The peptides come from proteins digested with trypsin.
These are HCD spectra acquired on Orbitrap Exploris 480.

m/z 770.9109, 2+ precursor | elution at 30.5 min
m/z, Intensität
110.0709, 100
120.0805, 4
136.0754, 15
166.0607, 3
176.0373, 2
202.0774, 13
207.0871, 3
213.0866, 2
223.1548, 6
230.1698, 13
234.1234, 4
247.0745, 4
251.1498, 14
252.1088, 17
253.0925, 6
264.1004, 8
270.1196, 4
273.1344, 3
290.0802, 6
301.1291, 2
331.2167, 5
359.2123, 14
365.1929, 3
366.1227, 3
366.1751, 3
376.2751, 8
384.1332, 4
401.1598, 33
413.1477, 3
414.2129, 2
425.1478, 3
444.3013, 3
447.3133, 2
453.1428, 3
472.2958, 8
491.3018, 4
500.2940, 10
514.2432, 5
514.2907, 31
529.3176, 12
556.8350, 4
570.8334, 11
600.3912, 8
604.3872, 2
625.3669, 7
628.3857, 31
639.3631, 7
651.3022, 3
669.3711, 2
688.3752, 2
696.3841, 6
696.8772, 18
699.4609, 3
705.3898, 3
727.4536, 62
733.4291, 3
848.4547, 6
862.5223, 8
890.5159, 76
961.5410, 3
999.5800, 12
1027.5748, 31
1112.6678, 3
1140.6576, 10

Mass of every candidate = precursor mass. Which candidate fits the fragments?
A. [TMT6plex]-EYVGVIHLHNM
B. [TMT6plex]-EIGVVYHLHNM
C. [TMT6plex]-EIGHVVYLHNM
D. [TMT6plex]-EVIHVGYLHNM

B, which is [TMT6plex]-EIGVVYHLHNM. Matched fragment ions of the b and y series: 12 for A, 16 for B, 12 for C and 10 for D.

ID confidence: very strong
Assignments:
m/z 110.07: Imm-H
m/z 136.08: Imm-Y
m/z 223.15: HL-CO internal
m/z 230.17: tag ion
m/z 247.07: y2-NH3
m/z 251.15: HL internal
m/z 252.11: HN internal
m/z 264.10: y2
m/z 273.13: YH-CO internal
m/z 301.13: YH internal
m/z 331.22: a1
m/z 359.21: b1
m/z 365.19: LHN internal
m/z 384.13: y3-NH3
m/z 401.16: y3
m/z 414.21: YHL internal
m/z 444.30: a2
m/z 472.30: b2
m/z 514.24: y4
m/z 514.29: b7 2+
m/z 529.32: b3
m/z 570.83: b8 2+
m/z 600.39: a4
m/z 628.39: b4
m/z 639.36: b9 2+
m/z 651.30: y5
m/z 696.38: b10 2+
m/z 699.46: a5
m/z 727.45: b5
m/z 862.52: a6
m/z 890.52: b6
m/z 999.58: a7
m/z 1027.57: b7
m/z 1112.67: a8
m/z 1140.66: b8